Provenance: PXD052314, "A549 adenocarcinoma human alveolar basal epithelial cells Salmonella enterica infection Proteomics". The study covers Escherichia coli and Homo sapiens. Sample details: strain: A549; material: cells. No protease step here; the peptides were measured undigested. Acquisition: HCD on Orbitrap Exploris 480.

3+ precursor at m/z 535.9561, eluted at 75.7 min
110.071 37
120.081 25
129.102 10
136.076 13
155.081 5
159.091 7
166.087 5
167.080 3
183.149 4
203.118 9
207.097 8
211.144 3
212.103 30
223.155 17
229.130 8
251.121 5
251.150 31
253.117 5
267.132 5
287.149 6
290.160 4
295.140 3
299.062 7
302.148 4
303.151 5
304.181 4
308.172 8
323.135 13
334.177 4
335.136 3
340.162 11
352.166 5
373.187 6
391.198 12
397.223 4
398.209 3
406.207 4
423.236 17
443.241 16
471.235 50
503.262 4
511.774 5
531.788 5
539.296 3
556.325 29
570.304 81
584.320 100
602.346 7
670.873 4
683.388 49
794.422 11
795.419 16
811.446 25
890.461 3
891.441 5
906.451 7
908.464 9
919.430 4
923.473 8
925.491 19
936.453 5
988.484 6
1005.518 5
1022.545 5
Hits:
- HLGYLPNQLFRTF, probability 99%
Mods: none; Molecular formula: C77H112N20O18; Theoretical neutral mass: 1604.8463 Da; Intensity explained: 80%; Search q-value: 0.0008; From protein: ATP-dependent RNA helicase DDX1 (DDX1, Q92499); Stretches of unproven order: H1-L2
Peaks accounted for:
110.071  imm H
120.081  imm F
136.076  imm Y
166.087  y1
183.149  LP-CO internal
203.118  y3-H2O++
211.144  LP internal
212.103  PN internal
223.155  a2
251.150  b2
267.132  y2
290.160  b3-H2O
308.172  b3
334.177  LGY internal
340.162  PNQ internal
397.223  y6-H2O++
398.209  b7++
406.207  y3-NH3
423.236  y3
443.241  a4
471.235  b4
503.262  y8-NH3++
511.774  y8++
556.325  a5
570.304  y4
584.320  b5
683.388  y5
794.422  y6-NH3
795.419  b7
811.446  y6
906.451  b8-NH3
908.464  y7-NH3
923.473  b8
925.491  y7
1005.518  y8-NH3
1022.545  y8